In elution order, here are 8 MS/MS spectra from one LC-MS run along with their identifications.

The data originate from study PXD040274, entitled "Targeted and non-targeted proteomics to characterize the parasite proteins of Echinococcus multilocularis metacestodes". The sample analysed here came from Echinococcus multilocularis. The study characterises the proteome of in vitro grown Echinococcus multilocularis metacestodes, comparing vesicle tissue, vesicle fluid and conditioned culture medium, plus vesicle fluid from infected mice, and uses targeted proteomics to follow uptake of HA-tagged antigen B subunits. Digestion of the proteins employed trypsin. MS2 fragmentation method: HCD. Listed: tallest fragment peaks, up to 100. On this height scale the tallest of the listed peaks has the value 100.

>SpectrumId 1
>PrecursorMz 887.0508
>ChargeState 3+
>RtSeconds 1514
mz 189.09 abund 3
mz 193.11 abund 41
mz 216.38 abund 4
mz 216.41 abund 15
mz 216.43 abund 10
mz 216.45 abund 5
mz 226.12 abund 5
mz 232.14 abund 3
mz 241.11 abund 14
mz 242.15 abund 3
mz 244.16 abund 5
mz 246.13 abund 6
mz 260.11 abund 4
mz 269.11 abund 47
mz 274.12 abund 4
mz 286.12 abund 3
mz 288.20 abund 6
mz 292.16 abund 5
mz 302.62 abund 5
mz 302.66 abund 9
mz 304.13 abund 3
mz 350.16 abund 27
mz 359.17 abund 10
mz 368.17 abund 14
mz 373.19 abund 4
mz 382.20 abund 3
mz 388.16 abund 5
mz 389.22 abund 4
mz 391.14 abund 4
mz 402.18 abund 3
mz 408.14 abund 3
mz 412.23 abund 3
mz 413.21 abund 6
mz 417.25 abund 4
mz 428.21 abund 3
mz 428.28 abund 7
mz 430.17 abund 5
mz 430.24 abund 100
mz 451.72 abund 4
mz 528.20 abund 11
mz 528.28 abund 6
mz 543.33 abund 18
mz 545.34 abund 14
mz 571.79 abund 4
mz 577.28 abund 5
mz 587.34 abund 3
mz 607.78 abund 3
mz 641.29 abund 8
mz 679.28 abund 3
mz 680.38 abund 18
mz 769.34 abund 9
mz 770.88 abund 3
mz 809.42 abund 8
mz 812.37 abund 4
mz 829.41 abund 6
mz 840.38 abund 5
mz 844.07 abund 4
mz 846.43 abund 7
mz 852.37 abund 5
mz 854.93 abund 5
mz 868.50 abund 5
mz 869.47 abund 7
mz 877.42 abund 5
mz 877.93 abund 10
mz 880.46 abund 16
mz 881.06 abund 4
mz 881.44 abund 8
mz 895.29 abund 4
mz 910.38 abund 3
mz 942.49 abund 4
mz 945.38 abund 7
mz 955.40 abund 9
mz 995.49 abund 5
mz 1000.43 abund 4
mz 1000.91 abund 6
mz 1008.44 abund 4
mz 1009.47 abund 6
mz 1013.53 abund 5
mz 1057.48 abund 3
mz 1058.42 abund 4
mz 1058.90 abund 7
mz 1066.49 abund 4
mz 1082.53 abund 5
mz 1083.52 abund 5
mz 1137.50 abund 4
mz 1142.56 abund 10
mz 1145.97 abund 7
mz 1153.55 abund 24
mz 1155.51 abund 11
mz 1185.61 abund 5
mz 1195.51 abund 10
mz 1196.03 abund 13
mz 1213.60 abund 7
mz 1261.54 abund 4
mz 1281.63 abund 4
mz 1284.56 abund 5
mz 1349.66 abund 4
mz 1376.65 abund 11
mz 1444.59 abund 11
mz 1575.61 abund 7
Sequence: HMVC[Carbamidomethyl]IQADKMC[Carbamidomethyl]EC[Carbamidomethyl]DAEHIPTGR isolated at M+1, probability 0.99
From protein: Aldose 1-epimerase (EmuJ_000854000, A0A068YFD3)
Measured neutral mass: 2658.131 Da (M+1 peak)
Fragment ions:
- y2, 232.14
- y4, 430.24
- y5, 543.33
- y6, 680.38
- y7, 809.42
- y8, 880.46
- y9, 995.49
- y10, 1155.51
- y11, 1284.56
- y12, 1444.59
- y13, 1575.61
- y14 2+, 852.37
- y16 2+, 945.38
- y19 2+, 1145.97
- y20 2+, 1195.51
- b2, 269.11
- b3, 368.17
- b4, 528.20
- b5, 641.29
- b6, 769.34
- b7, 840.38
- b8, 955.40
- b9, 1083.52
- b10 2+, 607.78
- b17 2+, 1058.42
- y4-H2O, 412.23
- y4-NH3, 413.21
- y10-H2O, 1137.50
- y17-H2O 2+, 1000.43
- y17-NH3 2+, 1000.91
- b3-H2O, 350.16
- b9-NH3, 1066.49
- b11-NH3 2+, 679.28
- a2, 241.11
- IQ internal, 242.15
- C[Carbamidomethyl]I-CO internal, 246.13
- VC[Carbamidomethyl] internal, 260.11
- C[Carbamidomethyl]I internal, 274.12
- VC[Carbamidomethyl]I internal, 373.19
- MVC[Carbamidomethyl] internal, 391.14
- C[Carbamidomethyl]IQ internal, 402.18

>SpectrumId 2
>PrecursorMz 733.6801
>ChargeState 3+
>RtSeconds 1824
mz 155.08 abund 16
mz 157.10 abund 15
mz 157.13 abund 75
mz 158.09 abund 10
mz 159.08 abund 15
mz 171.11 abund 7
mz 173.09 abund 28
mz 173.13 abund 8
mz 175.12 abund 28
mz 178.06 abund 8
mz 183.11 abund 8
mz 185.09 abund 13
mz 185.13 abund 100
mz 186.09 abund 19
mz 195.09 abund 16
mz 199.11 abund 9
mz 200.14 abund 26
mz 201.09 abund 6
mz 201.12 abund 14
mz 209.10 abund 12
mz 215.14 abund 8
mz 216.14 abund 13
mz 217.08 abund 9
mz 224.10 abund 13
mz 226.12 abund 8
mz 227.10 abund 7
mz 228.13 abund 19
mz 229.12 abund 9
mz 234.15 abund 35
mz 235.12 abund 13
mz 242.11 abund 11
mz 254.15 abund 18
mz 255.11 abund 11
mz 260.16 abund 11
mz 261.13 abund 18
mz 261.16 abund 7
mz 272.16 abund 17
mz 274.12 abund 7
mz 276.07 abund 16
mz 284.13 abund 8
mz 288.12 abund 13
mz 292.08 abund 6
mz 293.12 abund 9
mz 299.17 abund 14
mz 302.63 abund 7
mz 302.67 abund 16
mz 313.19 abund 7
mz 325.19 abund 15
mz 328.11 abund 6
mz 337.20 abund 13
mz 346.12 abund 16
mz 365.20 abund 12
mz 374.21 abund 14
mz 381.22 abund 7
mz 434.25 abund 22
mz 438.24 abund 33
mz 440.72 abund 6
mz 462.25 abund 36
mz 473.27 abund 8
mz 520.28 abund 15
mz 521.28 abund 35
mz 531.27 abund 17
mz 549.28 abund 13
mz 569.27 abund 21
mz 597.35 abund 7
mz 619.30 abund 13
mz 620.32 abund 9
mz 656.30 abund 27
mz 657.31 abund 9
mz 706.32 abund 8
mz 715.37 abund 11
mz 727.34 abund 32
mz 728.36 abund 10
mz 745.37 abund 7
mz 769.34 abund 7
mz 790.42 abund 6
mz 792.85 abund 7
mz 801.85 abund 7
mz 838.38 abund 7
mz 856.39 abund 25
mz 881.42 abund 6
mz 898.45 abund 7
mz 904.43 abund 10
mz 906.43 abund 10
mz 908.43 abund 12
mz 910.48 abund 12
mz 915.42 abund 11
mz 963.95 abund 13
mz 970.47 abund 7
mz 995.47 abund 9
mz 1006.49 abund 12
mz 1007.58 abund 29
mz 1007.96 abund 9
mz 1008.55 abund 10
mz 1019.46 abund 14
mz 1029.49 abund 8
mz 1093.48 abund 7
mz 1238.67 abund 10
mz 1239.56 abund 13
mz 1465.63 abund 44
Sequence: LASPGVAHPEGYYEASMGFSK isolated at M+1, probability 0.99
From protein: Microtubule associated protein 1A (EmuJ_000733000, A0A068Y5F7)
Measured neutral mass: 2198.018 Da (M+1 peak)
Fragment ions:
- y2, 234.15
- y3, 381.22
- y4, 438.24
- y5, 569.27
- y6, 656.30
- y7, 727.34
- y8, 856.39
- y9, 1019.46
- y11, 1239.56
- y13, 1465.63
- y14 2+, 801.85
- y17 2+, 915.42
- y18 2+, 963.95
- b2, 185.13
- b3, 272.16
- y2-H2O, 216.14
- y8-H2O, 838.38
- y14-H2O 2+, 792.85
- b3-H2O, 254.15
- a2, 157.13
- SPG-H2O internal, 224.10
- GVA internal, 228.13
- SPG internal, 242.11
- PEG internal, 284.13
- EAS internal, 288.12
- PGVA internal, 325.19
- GVAH internal, 365.20
- PGVAH internal, 462.25

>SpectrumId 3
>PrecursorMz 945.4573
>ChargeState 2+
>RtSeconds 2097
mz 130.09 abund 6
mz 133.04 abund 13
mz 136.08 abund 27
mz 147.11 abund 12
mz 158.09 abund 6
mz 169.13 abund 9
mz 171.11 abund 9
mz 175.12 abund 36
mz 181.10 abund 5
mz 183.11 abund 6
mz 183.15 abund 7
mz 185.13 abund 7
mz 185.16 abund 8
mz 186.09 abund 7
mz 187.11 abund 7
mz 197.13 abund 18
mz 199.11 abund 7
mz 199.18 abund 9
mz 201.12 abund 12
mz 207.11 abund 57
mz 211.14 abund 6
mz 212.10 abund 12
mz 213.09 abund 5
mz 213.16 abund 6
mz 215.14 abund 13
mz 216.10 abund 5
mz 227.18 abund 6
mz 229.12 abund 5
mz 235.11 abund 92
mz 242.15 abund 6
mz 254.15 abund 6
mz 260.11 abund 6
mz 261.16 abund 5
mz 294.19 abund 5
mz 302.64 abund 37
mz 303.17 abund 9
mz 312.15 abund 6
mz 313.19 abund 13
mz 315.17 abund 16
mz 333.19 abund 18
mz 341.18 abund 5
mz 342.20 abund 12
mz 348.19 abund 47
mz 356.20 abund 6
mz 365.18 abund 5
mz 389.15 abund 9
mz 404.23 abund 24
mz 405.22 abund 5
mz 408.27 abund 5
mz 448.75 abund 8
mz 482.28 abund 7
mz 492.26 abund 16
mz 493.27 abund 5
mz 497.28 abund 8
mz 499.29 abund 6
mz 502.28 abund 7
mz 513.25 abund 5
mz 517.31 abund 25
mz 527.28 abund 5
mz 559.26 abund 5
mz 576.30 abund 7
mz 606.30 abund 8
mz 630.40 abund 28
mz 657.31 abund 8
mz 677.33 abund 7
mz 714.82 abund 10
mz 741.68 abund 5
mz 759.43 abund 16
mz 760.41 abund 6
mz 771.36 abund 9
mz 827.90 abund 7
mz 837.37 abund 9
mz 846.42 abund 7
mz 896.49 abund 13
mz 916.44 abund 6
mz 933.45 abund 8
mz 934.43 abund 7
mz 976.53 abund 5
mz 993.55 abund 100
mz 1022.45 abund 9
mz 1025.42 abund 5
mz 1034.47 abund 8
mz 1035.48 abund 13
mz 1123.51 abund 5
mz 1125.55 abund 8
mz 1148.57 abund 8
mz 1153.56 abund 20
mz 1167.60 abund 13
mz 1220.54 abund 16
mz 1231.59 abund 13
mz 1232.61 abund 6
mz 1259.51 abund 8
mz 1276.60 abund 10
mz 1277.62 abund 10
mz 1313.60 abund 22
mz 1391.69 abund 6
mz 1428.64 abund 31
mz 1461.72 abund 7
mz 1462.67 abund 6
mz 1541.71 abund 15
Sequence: SFLLDC[Carbamidomethyl]C[Carbamidomethyl]PHEILAGTR isolated at M+1, probability 0.99
From protein: LUC7 (A0A068Y1K2)
Measured neutral mass: 1888.900 Da (M+1 peak)
Fragment ions:
- y1, 175.12
- y3, 333.19
- y4, 404.23
- y5, 517.31
- y6, 630.40
- y7, 759.43
- y8, 896.49
- y8 2+, 448.75
- y9, 993.55
- y9 2+, 497.28
- y10, 1153.56
- y11, 1313.60
- y11 2+, 657.31
- y12, 1428.64
- y12 2+, 714.82
- y13, 1541.71
- y13 2+, 771.36
- y14 2+, 827.90
- b2, 235.11
- b3, 348.19
- b5, 576.30
- b10, 1259.51
- y1-NH3, 158.09
- y5-H2O, 499.29
- y9-NH3, 976.53
- a2, 207.11
- LA internal, 185.13
- LL-CO internal, 199.18
- LD-CO internal, 201.12
- LL internal, 227.18
- LD internal, 229.12
- LAG internal, 242.15
- FL internal, 261.16
- LLD internal, 342.20
- LDC[Carbamidomethyl] internal, 389.15
- Imm-C(cam), 133.04

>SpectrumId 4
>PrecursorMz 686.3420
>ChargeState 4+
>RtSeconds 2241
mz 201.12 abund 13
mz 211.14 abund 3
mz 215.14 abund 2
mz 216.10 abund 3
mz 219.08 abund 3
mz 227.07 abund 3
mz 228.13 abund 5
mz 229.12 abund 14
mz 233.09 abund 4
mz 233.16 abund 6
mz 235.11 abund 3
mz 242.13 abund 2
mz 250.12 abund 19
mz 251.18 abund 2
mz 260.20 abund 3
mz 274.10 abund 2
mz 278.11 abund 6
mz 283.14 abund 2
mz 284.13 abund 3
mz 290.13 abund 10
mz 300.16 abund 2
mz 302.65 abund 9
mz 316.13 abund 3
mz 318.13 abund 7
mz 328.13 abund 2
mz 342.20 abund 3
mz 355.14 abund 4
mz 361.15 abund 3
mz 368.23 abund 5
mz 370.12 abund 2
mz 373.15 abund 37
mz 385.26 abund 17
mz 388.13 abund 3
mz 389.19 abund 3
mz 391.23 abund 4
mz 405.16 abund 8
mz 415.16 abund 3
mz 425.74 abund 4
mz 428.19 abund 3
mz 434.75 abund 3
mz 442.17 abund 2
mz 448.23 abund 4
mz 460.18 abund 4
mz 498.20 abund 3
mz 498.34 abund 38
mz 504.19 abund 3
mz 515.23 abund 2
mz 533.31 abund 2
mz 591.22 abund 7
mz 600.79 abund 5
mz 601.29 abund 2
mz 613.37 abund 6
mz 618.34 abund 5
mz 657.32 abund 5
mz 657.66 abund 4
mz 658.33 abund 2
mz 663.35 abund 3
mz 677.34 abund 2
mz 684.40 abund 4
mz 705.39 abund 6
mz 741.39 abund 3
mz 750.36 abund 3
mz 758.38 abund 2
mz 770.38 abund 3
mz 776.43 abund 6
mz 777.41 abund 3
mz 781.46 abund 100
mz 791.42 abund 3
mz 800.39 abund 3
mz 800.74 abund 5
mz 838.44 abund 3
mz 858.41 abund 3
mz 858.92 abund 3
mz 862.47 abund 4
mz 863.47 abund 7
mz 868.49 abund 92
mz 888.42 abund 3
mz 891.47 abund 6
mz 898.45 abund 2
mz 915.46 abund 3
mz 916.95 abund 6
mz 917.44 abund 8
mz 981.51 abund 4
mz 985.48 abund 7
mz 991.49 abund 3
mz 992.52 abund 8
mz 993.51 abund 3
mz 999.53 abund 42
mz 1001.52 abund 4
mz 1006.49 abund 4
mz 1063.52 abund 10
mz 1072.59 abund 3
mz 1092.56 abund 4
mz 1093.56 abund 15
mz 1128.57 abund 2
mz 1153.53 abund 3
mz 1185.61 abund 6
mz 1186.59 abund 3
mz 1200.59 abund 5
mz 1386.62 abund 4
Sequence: LDLAASSIHGYIIGEHGDSSVAVWSR isolated at M+2, probability 0.90
From protein: L-lactate dehydrogenase (A0A068Y9F0)
Measured neutral mass: 2741.339 Da (M+2 peak)
Fragment ions:
- y3, 448.23
- y5, 618.34
- y8, 891.47
- y9, 1006.49
- y10, 1063.52
- y11, 1200.59
- y11 2+, 600.79
- y13, 1386.62
- y14 2+, 750.36
- y16 2+, 888.42
- y17 2+, 916.95
- y18 2+, 985.48
- y18 3+, 657.32
- y23 3+, 800.39
- b2, 229.12
- b3, 342.20
- b7, 658.33
- b11, 1128.57
- b17-H2O 2+, 858.92
- a2, 201.12

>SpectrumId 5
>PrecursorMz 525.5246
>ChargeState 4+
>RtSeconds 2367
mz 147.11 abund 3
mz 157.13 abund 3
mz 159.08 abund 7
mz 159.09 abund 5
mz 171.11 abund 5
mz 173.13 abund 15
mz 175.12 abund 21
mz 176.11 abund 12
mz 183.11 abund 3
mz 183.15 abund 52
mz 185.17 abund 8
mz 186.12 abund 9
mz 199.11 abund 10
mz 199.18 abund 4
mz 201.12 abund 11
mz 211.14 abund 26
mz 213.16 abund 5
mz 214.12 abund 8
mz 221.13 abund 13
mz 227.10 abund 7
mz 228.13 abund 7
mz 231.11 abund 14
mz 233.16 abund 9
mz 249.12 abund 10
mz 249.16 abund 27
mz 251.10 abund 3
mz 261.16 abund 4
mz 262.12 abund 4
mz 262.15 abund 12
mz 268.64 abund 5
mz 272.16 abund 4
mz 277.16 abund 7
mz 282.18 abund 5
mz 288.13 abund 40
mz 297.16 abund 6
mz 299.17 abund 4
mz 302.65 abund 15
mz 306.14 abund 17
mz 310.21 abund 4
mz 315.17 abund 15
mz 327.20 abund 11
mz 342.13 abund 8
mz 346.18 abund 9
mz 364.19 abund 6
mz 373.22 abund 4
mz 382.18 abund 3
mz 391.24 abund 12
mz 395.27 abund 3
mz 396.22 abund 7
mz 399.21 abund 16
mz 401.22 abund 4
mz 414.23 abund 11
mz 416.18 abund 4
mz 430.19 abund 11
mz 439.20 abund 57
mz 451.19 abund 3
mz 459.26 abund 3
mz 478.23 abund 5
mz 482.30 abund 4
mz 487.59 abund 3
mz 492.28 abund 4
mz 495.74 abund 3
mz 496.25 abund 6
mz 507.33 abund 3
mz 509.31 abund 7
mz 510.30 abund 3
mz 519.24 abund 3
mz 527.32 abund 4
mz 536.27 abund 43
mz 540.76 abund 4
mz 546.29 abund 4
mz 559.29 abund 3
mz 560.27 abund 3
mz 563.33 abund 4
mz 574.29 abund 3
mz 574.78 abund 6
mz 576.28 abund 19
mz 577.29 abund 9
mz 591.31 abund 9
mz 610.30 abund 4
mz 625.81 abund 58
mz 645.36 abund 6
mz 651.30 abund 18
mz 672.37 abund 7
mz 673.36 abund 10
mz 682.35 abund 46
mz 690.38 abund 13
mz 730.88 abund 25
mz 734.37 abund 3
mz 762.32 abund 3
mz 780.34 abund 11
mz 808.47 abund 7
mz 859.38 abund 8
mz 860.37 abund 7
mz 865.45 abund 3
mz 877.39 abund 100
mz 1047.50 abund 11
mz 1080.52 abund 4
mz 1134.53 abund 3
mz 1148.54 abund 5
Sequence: LYSLNVLFTGLPEDHHSR isolated at M+1, probability 0.99
From protein: Dendritic cell protein (EmuJ_000914900, A0A068YAH5)
Measured neutral mass: 2098.069 Da (M+1 peak)
Fragment ions:
- y1, 175.12
- y2, 262.15
- y3, 399.21
- y4, 536.27
- y4 2+, 268.64
- y5, 651.30
- y6, 780.34
- y7, 877.39
- y7 2+, 439.20
- y8 2+, 495.74
- y9, 1047.50
- y10, 1148.54
- y10 2+, 574.78
- b2, 277.16
- b3, 364.19
- b5, 591.31
- b6, 690.38
- y4-NH3, 519.24
- y6-H2O, 762.32
- y7-H2O, 859.38
- y7-NH3, 860.37
- y7-H2O 2+, 430.19
- b3-H2O, 346.18
- b4-H2O, 459.26
- b5-NH3, 574.29
- b6-H2O, 672.37
- b6-NH3, 673.36
- a2, 249.16
- TGL internal, 272.16
- FTG-H2O internal, 288.13
- SLN-H2O internal, 297.16
- FTG internal, 306.14
- SLN internal, 315.17
- LNV internal, 327.20
- PED internal, 342.13
- SLNV internal, 414.23
- YSLN internal, 478.23

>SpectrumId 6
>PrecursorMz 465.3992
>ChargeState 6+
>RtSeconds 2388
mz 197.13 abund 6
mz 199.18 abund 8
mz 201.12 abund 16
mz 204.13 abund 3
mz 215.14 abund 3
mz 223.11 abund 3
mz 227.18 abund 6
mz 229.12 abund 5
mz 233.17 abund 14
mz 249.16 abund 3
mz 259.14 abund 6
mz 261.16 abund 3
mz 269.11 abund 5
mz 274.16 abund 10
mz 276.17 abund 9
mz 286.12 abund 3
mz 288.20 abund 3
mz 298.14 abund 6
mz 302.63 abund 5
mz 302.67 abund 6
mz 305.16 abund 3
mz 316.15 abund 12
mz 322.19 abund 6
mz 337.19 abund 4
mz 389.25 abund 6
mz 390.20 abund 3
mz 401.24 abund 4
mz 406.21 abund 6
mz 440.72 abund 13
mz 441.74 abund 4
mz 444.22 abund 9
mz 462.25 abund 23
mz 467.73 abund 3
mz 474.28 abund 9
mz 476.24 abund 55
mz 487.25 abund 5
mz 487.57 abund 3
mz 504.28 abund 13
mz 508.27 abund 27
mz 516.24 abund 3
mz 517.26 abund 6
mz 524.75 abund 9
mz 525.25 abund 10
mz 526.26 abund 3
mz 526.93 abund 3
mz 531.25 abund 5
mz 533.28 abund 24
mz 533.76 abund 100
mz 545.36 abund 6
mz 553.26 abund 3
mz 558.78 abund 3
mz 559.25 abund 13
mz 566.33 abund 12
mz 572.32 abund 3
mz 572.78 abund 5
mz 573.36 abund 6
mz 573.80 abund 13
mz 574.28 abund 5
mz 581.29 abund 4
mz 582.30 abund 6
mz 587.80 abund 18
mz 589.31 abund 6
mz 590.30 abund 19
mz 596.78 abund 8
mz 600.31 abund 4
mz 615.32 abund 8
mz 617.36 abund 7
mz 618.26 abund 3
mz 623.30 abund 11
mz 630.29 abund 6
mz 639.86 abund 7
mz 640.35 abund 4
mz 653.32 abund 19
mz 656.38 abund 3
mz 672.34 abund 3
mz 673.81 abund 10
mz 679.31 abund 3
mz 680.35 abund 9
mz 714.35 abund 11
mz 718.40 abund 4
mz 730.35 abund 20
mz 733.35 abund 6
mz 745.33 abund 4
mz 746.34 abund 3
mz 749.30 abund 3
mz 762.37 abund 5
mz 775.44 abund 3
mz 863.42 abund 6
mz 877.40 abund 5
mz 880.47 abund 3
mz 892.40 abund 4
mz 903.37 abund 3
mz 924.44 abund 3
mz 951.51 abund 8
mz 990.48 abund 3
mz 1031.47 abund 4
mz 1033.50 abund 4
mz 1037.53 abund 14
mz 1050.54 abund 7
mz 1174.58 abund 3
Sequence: LSDIKDVEHHMPGFLDATRDWFR isolated at M+2, probability 0.99
From protein: Inorganic pyrophosphatase (EmuJ_000487400, A0A068Y611)
Measured neutral mass: 2786.352 Da (M+2 peak)
Fragment ions:
- y2, 322.19
- y3, 508.27
- y4, 623.30
- y5 2+, 390.20
- y6 2+, 440.72
- y7 2+, 476.24
- y8 2+, 533.76
- y9 2+, 590.30
- b2, 201.12
- b3, 316.15
- b9, 1037.53
- b10, 1174.58
- b10 2+, 587.80
- b11 2+, 653.32
- b13 2+, 730.35
- y2-NH3, 305.16
- y5-NH3, 762.37
- y6-NH3, 863.42
- y7-NH3 2+, 467.73
- y8-H2O 2+, 524.75
- y8-NH3 2+, 525.25
- y9-H2O 2+, 581.29
- b3-H2O, 298.14
- b8-H2O 2+, 441.74
- DI internal, 229.12
- FL-CO internal, 233.17
- FL internal, 261.16
- HM internal, 269.11
- MPG internal, 286.12
- DATR internal, 444.22

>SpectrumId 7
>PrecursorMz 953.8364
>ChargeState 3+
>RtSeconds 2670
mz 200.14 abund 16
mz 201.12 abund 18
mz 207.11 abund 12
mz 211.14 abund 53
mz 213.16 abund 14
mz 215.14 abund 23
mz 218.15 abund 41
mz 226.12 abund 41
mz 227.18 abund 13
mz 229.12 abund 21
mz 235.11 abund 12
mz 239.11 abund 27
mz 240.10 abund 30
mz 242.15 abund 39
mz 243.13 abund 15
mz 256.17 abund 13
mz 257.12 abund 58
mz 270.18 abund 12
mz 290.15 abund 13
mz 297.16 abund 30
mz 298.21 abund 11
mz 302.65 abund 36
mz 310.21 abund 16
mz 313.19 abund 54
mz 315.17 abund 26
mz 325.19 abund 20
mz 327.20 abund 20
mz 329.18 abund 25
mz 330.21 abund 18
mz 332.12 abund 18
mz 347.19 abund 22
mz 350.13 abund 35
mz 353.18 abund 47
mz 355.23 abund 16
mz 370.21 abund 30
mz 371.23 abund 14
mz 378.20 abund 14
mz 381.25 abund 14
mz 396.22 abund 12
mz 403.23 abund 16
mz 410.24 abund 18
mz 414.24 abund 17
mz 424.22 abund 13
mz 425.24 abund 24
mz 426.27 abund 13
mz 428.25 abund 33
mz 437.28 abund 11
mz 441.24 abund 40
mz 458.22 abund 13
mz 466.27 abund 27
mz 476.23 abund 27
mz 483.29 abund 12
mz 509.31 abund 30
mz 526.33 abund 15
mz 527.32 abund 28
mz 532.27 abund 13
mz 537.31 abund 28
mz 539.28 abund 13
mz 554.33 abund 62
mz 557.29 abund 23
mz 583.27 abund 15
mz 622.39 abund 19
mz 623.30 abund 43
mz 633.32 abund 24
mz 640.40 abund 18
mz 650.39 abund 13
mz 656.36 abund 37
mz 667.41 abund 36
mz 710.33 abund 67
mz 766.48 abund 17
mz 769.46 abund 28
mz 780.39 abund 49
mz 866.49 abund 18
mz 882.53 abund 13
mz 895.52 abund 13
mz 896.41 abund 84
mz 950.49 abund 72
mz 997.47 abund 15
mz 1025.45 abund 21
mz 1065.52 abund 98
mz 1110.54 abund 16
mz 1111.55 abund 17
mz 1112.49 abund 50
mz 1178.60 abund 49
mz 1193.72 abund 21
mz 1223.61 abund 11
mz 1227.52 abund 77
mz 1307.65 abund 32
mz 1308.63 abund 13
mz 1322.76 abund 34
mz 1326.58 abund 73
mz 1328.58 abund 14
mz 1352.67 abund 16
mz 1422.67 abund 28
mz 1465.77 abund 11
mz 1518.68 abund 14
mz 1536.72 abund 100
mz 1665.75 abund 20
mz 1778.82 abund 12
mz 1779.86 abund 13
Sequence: ALQQLLVEGKIEPIVDSEWSFEEAK isolated at M+1, probability 0.99
From protein: Synaptic vesicle membrane protein VAT 1 (EmuJ_000935200, A0A068YH49)
Measured neutral mass: 2858.487 Da (M+1 peak)
Fragment ions:
- y2, 218.15
- y3, 347.19
- y4, 476.23
- y5, 623.30
- y6, 710.33
- y7, 896.41
- y8, 1025.45
- y9, 1112.49
- y10, 1227.52
- y11, 1326.58
- y13, 1536.72
- y14, 1665.75
- y15, 1778.82
- b3, 313.19
- b4, 441.24
- b5, 554.33
- b6, 667.41
- b7, 766.48
- b8, 895.52
- b11, 1193.72
- b12, 1322.76
- y2-H2O, 200.14
- y2-NH3, 201.12
- y3-H2O, 329.18
- y4-H2O, 458.22
- y13-H2O, 1518.68
- b4-NH3, 424.22
- b5-NH3, 537.31
- b6-NH3, 650.39
- a5, 526.33
- EGK-H2O internal, 297.16
- PIV internal, 310.21
- EGK internal, 315.17
- QLL internal, 355.23
- LQQ internal, 370.21
- KIE internal, 371.23
- VEGK internal, 414.24
- PIVD internal, 425.24
- EGKI internal, 428.25
- LQQL internal, 483.29

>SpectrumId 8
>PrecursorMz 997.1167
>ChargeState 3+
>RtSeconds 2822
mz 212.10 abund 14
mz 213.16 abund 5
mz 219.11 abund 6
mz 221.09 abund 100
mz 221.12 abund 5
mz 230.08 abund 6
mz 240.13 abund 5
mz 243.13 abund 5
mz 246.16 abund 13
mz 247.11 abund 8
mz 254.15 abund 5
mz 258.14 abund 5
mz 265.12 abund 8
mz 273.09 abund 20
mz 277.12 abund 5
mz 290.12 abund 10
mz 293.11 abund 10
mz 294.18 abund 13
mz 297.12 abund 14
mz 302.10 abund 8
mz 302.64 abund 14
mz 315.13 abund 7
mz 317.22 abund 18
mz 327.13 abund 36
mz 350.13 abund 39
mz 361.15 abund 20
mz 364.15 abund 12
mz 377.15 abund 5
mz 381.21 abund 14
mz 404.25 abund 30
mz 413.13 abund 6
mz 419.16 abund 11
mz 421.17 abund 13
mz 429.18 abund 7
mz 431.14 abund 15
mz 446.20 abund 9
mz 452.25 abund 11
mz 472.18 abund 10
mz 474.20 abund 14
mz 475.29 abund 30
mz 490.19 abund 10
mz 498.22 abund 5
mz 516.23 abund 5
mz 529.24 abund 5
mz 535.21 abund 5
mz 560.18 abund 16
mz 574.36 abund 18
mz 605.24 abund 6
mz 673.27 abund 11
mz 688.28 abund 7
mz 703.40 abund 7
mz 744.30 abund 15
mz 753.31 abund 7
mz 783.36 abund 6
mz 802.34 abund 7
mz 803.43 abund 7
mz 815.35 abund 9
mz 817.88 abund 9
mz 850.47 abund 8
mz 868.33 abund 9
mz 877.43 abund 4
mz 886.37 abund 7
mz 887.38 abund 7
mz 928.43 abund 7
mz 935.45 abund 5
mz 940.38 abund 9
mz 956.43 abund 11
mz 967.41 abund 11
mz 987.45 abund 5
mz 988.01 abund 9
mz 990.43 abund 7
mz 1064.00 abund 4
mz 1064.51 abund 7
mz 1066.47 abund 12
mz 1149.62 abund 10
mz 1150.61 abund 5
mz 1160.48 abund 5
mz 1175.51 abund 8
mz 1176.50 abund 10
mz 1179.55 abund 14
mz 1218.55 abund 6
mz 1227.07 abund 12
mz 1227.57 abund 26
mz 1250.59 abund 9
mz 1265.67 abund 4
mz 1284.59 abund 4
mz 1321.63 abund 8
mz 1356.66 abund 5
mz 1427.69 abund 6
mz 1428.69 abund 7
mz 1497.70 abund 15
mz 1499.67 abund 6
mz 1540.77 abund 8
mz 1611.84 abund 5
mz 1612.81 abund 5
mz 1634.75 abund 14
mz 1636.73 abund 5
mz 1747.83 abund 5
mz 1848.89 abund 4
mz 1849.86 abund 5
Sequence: GYEANPNDFMTLHCLGSWCFEVASLGK, probability 0.90
Error: +1.3 ppm
From protein: Regulator of microtubule dynamics protein 1 (EmuJ_000907600, A0A068Y9G2)
Measured neutral mass: 2988.328 Da
Fragment ions:
- y3, 317.22
- y4, 404.25
- y5, 475.29
- y6, 574.36
- y7, 703.40
- y8, 850.47
- y21 2+, 1179.55
- b2, 221.09
- b3, 350.13
- b4, 421.17
- b5, 535.21
- LGS-H2O internal, 240.13
- LGS internal, 258.14
- EAN-H2O internal, 297.12
- EAN internal, 315.13
- PND internal, 327.13
- YEA internal, 364.15
- NDF internal, 377.15
- PNDF internal, 474.20
- PNDFM internal, 605.24